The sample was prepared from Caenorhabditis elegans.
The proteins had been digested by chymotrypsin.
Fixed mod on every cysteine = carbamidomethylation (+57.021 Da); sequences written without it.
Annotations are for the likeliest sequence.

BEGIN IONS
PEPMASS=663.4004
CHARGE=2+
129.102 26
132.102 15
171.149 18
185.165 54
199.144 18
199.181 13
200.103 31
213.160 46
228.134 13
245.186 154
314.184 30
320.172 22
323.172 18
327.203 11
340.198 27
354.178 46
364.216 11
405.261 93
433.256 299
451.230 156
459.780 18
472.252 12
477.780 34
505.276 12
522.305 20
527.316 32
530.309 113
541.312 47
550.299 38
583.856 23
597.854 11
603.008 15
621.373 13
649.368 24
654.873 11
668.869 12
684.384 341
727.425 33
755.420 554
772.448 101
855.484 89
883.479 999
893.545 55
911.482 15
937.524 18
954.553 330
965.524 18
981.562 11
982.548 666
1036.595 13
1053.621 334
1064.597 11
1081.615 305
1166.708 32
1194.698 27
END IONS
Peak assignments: y1 = 132.10 | internal VV-28 = 171.15 | internal VL-28 = 185.17 | internal VV = 199.14 | internal AQ = 200.10 | internal VL = 213.16 | internal QV = 228.13 | y2 = 245.19 | b2 = 320.17 | internal PPGA = 323.17 | internal QVV = 327.20 | internal PGAQ = 354.18 | a3 = 405.26 | b3 = 433.26 | internal PPGAQ = 451.23 | b4 = 530.31 | b10^2+ = 541.31 | internal PPGAQV = 550.30 | b11^2+ = 597.85 | b6 = 684.38 | a7 = 727.43 | b7 = 755.42 | a8 = 855.48 | b8 = 883.48 | y9 = 893.55 | a9 = 954.55 | b9-17 = 965.52 | b9 = 982.55 | a10 = 1053.62 | b10-17 = 1064.60 | b10 = 1081.62 | a11 = 1166.71 | b11 = 1194.70
Likeliest peptide: RYLPPGAQVVLL
How sure: very strong, 99%
PTMs: none
Elemental formula: C63H104N16O15
Theoretical neutral mass: 1324.7867 Da
Precursor neutral mass: 1324.786 Da